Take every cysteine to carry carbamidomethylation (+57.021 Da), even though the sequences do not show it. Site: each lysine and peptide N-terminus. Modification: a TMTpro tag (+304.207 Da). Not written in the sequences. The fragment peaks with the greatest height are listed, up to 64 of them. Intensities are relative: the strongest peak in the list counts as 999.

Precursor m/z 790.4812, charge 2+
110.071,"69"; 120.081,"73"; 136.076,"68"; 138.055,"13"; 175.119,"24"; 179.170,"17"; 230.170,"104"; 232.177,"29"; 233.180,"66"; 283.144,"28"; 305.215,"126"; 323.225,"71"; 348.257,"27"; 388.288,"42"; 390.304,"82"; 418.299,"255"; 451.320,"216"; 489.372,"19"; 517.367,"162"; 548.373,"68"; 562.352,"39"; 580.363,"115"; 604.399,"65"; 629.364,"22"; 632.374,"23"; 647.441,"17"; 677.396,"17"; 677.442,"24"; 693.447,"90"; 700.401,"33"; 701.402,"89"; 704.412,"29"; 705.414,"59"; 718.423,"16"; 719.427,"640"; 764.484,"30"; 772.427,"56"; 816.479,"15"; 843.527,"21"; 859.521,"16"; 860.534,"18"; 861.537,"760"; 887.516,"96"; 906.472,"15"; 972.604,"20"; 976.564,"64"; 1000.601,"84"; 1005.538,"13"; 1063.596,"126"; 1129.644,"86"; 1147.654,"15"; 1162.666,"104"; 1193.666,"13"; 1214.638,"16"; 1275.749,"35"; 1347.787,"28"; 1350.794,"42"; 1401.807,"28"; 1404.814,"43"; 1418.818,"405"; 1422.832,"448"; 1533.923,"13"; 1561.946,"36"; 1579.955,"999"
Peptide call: LVSDPALEK (confidence 99%)
Mods: only the fixed ones | Explained intensity: 65% | Cleavages seen: 8 of 8 | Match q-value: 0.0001 | Neutral mass: 1578.948 Da
Ions assigned:
- 305.215: intact tag
- 390.304: a1+
- 418.299: b1+
- 451.320: y1+
- 489.372: a2+
- 517.367: b2+
- 562.352: y2-H2O+
- 580.363: y2+
- 604.399: b3+
- 693.447: y3+
- 719.427: b4+
- 764.484: y4+
- 816.479: b5+
- 843.527: y5-H2O+
- 859.521: a6+
- 861.537: y5+
- 887.516: b6+
- 972.604: a7+
- 976.564: y6+
- 1000.601: b7+
- 1063.596: y7+
- 1129.644: b8+
- 1162.666: y8+
- 1579.955: parent+

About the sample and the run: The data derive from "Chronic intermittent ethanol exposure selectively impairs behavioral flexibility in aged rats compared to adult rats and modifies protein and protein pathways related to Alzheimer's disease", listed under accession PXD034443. This one is from Rattus norvegicus. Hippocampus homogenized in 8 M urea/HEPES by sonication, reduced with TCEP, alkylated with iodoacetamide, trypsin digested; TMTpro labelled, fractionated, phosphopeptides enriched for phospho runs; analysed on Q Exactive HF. The sample: material: hippocampus; time: aged (70 weeks old at start); tmt mix: ethanol gavage and water gavage rats; fraction: 3. Peptides were generated by digestion with trypsin. Spectra were acquired on Q Exactive HF.